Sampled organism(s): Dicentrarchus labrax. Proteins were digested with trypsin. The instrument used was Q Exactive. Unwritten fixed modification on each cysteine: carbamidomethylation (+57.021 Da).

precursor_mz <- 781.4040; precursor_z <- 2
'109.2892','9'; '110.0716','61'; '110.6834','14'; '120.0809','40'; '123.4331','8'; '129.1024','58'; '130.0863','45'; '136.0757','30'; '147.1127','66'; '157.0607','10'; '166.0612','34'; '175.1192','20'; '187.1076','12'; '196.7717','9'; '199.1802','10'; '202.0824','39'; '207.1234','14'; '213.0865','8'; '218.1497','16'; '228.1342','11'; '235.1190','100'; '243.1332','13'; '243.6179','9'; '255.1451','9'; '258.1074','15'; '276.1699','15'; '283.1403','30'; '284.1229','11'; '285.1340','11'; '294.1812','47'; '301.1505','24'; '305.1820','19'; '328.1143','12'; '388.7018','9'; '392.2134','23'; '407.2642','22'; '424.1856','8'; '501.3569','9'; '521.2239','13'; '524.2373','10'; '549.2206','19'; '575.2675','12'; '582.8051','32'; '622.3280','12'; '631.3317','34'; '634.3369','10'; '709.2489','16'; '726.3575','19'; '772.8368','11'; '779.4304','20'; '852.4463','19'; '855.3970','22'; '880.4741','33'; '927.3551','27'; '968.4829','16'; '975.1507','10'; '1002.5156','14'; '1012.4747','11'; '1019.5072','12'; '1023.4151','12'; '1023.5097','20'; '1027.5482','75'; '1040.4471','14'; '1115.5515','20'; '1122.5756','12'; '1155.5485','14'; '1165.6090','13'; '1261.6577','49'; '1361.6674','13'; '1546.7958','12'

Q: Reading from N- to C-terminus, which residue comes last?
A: Lysine, written K.

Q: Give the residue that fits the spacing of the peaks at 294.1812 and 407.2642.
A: The gap comes to 113.0830. The residue that fits is leucine or isoleucine (L/I), residue mass 113.0841.

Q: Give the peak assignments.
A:
110.0716 → Imm-H
120.0809 → Imm-F
129.1024 → y1-H2O
130.0863 → y1-NH3
147.1127 → y1
187.1076 → internal SV
202.0824 → b2
207.1234 → internal PH-CO
235.1190 → internal PH
243.1332 → internal EL
276.1699 → y2-H2O
283.1403 → b3-H2O
284.1229 → b3-NH3
285.1340 → internal HF
294.1812 → y2
301.1505 → b3
407.2642 → y3
582.8051 → y10^2+
622.3280 → y11-H2O^2+
631.3317 → y11^2+
779.4304 → y7
880.4741 → y8
1027.5482 → y9
1155.5485 → b11
1261.6577 → y11

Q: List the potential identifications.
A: {"NSVPHFTTAAELFK": 0.99}

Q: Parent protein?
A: Protein disulfide-isomerase A5 (pdia5, A0A8C4E1I1), residues 447 to 460.